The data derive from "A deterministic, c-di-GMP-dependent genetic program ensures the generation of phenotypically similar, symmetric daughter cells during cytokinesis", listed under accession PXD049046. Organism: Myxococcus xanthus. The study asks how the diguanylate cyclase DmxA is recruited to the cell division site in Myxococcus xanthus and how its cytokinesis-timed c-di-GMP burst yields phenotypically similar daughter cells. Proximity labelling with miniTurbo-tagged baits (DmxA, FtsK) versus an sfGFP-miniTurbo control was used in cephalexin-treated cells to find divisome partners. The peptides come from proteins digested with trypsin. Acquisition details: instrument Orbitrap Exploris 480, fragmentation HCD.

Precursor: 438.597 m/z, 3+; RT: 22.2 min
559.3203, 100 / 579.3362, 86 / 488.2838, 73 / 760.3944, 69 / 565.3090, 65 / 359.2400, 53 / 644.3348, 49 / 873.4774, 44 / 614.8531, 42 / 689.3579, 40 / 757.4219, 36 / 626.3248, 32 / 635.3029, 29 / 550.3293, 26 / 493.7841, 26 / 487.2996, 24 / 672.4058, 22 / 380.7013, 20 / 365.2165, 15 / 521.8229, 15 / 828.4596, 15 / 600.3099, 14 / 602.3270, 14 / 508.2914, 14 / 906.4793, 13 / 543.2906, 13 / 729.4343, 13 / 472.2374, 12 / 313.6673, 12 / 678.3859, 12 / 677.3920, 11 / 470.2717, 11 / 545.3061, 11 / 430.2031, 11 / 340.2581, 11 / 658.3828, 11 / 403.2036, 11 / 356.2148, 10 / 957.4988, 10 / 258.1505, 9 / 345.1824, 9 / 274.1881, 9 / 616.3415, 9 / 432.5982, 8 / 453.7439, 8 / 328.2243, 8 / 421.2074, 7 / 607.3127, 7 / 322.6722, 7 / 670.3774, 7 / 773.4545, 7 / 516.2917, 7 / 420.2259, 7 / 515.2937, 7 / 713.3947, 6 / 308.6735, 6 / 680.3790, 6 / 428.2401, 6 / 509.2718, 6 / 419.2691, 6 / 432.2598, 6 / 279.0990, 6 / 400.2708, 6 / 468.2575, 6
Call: TLLLLASDSPKR [almost certain, 99%]
Mods: none; Formula: C58H104N16O18; Calculated monoisotopic mass: 1312.7715 Da; Intensity explained: 25%; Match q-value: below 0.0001
Fragment annotation: y3 = 400.2708 | y4 = 487.2996 | y5 = 602.3270 | y6 = 689.3579 | y6++ = 345.1824 | y7 = 760.3944 | y7++ = 380.7013 | y8 = 873.4774 | y9++ = 493.7841 | y10++ = 550.3293 | b3 = 328.2243 | y4-NH3 = 470.2717 | y8-H2O++ = 428.2401 | precursor-H2O+++ = 432.5982 | internal LLL = 340.2581
Likely interfering peptide: SADRLTLAELAR (3+), giving y3 = 359.2400 | b4 = 430.2031 | y4 = 488.2838 | b5 = 543.2906 | y5 = 559.3203 | b6 = 644.3348 | y6 = 672.4058 | b7 = 757.4219 | y7 = 773.4545 | b8 = 828.4596 | b9 = 957.4988